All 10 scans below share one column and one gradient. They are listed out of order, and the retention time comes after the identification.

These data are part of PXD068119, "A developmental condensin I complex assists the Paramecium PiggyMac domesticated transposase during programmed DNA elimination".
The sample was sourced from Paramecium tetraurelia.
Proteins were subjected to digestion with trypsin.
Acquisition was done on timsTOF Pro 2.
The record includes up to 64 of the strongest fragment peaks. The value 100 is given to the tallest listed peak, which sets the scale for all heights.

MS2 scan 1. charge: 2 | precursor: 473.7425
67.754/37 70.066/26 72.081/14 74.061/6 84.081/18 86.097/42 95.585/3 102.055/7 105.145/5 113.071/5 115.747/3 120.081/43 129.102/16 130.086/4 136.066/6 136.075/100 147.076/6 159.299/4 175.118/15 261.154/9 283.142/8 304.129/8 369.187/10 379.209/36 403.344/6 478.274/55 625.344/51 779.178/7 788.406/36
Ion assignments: y(1) (175.118), y(3) (379.209), y(4) (478.274), y(5) (625.344), y(6) (788.406), b(3)-H2O (304.129), immonium V (72.081), immonium T (74.061), immonium F (120.081), immonium Y (136.075)
Proposed sequence: GTYFVGFR, high
RT (min): 50.5

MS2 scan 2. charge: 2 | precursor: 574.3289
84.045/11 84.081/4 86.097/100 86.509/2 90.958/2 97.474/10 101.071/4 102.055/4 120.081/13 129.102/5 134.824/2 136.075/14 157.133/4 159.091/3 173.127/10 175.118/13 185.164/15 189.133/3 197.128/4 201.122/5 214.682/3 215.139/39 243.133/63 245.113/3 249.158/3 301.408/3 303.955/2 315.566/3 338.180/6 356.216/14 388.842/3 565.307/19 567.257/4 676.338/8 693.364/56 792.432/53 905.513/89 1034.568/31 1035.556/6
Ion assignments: y(1) (175.118), y(2) (338.180), y(4) (565.307), y(5) (693.364), y(6) (792.432), y(7) (905.513), b(2) (243.133), b(3) (356.216), y(5)-NH3 (676.338), a(2) (215.139), immonium E-H2O (84.045), immonium L/I (86.097), immonium Q (101.071), immonium E (102.055), immonium Y (136.075)
Proposed sequence: IELVQNLYR, high
RT (min): 53.8

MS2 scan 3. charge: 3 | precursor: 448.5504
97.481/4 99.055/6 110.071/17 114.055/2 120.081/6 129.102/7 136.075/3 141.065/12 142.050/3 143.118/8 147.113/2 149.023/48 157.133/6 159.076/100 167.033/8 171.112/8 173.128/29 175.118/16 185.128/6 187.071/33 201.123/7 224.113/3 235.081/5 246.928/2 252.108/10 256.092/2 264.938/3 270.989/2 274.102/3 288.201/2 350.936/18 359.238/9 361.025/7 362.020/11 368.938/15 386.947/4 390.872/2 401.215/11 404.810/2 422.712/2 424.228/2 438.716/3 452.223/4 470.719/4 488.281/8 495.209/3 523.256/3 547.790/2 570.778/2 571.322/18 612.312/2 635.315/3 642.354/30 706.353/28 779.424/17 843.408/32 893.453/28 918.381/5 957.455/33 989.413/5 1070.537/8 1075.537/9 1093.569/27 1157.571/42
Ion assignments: y(1) (175.118), y(2) (288.201), y(3) (359.238), y(4) (488.281), y(5) (635.315), y(6) (706.353), y(7) (843.408), y(8) (957.455), y(9) (1070.537), y(10) (1157.571), b(2) (187.071), b(3) (274.102), y(5)-CH4SO (571.322), y(6)-CH4SO (642.354), y(8)-CH4SO (893.453), y(8)-NH3 2+ (470.719), y(10)-CH4SO (1093.569), y(10)-NH3 2+ (570.778), b(3)-H2O (256.092), a(2) (159.076), int AL-CO (157.133), int SI-CO (173.128), int AL (185.128), int SI (201.123), int NH-CO (224.113), int NH (252.108), int SINH (452.223), immonium H (110.071)
Proposed sequence: DASINHAM[+15.9949]EALR, high
RT (min): 24.8

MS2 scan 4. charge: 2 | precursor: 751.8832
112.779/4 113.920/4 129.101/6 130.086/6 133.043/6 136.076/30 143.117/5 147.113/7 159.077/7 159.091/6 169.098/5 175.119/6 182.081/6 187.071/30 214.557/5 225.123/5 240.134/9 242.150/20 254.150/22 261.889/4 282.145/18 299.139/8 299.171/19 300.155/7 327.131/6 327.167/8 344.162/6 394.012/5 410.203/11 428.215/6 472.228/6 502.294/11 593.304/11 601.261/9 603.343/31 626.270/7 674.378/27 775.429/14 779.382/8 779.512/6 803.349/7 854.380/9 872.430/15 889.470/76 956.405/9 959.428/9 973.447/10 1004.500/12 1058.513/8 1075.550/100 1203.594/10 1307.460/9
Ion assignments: y(1) (147.113), y(4) (502.294), y(5) (603.343), y(6) (674.378), y(7) (775.429), y(8) (889.470), y(9) (1075.550), b(2) (187.071), b(3) (300.155), b(4) (428.215), y(1)-H2O (129.101), y(1)-NH3 (130.086), y(9)-NH3 (1058.513), y(10)-H2O 2+ (593.304), b(3)-H2O (282.145), b(4)-H2O (410.203), a(2) (159.077), int IQ (242.150), int GIQ (299.171), immonium W (159.091)
Proposed sequence: EGIQWNTATNQLK, high
RT (min): 49.2

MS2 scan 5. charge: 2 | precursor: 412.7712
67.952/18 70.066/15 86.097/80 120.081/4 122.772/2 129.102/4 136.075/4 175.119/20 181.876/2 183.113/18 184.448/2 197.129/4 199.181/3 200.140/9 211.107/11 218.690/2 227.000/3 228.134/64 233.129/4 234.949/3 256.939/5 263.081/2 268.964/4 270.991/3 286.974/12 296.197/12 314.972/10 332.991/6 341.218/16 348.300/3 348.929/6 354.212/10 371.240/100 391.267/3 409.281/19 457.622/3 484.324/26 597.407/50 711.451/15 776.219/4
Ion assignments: y(1) (175.119), y(3) (371.240), y(4) (484.324), y(5) (597.407), y(6) (711.451), b(2) (228.134), b(3) (341.218), y(3)-NH3 (354.212), b(2)-NH3 (211.107), a(2) (200.140), int PV (197.129), immonium P (70.066), immonium L/I (86.097)
Proposed sequence: LNLIPVR, high
RT (min): 49.9

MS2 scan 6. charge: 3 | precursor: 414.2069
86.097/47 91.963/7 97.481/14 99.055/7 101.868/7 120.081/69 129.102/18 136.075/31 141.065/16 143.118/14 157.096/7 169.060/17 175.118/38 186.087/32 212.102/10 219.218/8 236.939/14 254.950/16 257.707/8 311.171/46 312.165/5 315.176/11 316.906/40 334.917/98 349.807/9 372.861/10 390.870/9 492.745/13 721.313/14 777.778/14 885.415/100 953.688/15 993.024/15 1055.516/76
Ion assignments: y(1) (175.118), y(4) 2+ (312.165), y(6) (885.415), y(7) 2+ (492.745), y(8) (1055.516), b(2) (186.087), y(5)-NH3 (721.313), b(2)-NH3 (169.060), immonium F (120.081), immonium Y (136.075)
Proposed sequence: ANAVFDEYRR, high
RT (min): 26.0

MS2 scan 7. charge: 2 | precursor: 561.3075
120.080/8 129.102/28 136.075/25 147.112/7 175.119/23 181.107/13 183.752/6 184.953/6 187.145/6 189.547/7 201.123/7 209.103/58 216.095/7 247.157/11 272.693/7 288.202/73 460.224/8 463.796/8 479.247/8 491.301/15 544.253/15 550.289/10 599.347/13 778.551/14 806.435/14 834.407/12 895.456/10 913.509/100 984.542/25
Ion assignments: y(1) (175.119), y(2) (288.202), y(5) (599.347), y(8) (913.509), y(9) (984.542), b(2) (209.103), b(8) (834.407), a(2) (181.107)
Proposed sequence: HASNLPVDLR, high
RT (min): 29.5

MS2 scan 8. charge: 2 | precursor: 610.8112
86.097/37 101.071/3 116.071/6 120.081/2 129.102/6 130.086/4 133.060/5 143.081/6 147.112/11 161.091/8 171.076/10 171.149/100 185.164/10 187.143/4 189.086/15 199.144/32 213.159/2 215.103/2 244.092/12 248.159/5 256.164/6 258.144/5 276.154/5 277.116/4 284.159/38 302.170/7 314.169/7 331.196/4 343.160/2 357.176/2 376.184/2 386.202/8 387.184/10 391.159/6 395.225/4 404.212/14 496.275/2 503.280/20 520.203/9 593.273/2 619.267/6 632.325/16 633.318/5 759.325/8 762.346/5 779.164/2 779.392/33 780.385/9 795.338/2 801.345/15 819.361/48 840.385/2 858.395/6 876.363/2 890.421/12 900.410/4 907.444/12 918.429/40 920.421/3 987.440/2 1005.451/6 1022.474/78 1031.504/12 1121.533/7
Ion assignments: y(1) (147.112), y(2) (276.154), y(3) (404.212), y(4) (503.280), y(5) (632.325), y(6) (779.392), y(7) (907.444), y(8) (1022.474), y(9) (1121.533), b(2) (199.144), b(3) (314.169), y(1)-H2O (129.102), y(1)-NH3 (130.086), y(2)-H2O (258.144), y(3)-H2O (386.202), y(3)-NH3 (387.184), y(7)-NH3 (890.421), y(8)-NH3 (1005.451), a(2) (171.149), int VD (215.103), int DQ (244.092), int FE (277.116), int VDQ (343.160), int EVQ (357.176), int FEV (376.184), int DQF (391.159), int DQFE (520.203), immonium Q (101.071), immonium F (120.081)
Proposed sequence: VVDQFEVQEK, high
RT (min): 33.2

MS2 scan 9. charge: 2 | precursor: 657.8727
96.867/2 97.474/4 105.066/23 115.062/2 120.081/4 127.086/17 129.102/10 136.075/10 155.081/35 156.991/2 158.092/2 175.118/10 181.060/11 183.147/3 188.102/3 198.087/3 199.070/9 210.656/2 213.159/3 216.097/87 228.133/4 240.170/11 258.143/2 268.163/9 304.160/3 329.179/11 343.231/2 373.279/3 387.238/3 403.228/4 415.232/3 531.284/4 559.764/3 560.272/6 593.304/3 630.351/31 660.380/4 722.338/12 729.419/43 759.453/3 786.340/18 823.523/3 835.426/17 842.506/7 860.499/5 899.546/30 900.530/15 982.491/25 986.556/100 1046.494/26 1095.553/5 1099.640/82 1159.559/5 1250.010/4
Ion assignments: y(1) (175.118), y(2) (304.160), y(3) (403.228), y(4) (531.284), y(5) (630.351), y(6) (729.419), y(7) (842.506), y(9) (986.556), y(10) (1099.640), b(2) (216.097), b(3) (329.179), y(1)-NH3 (158.092), b(2)-H2O (198.087), b(2)-NH3 (199.070), a(2) (188.102), int LV (213.159), int VQ (228.133), int LSG (258.143)
Proposed sequence: SQLSGLVVQVER, high
RT (min): 53.1

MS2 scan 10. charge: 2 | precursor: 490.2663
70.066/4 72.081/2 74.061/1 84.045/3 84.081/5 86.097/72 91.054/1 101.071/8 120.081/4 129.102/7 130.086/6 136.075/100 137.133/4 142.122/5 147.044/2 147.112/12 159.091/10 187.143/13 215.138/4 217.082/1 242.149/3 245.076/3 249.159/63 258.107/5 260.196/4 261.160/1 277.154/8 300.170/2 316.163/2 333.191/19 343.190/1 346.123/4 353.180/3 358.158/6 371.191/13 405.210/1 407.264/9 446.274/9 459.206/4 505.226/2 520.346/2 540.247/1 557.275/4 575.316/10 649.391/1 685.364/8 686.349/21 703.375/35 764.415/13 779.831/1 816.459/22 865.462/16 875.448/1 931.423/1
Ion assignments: y(1) (147.112), y(2) (333.191), y(3) (446.274), y(4) (575.316), y(5) (703.375), y(6) (816.459), b(2) (277.154), b(3) (405.210), y(1)-H2O (129.102), y(1)-NH3 (130.086), y(2)-NH3 (316.163), y(5)-H2O (685.364), y(5)-NH3 (686.349), y(5)-H2O 2+ (343.190), a(2) (249.159), int LQ (242.149), int QE (258.107), int LW (300.170), int LQE-H2O (353.180), int LQE (371.191), immonium E-H2O (84.045), immonium K-NH3 (84.081), immonium L/I (86.097), immonium Q (101.071), immonium Y (136.075), immonium W (159.091)
Proposed sequence: YLQELWK, high
Probable co-eluting peptide: ITDEIFLK, charge 2, m/z 489.78; its peaks: b(2) (215.138), y(2) (260.196), y(3) (407.264), b(4) (459.206), y(4) (520.346), y(5) (649.391), y(6) (764.415), y(7) (865.462)
RT (min): 51.4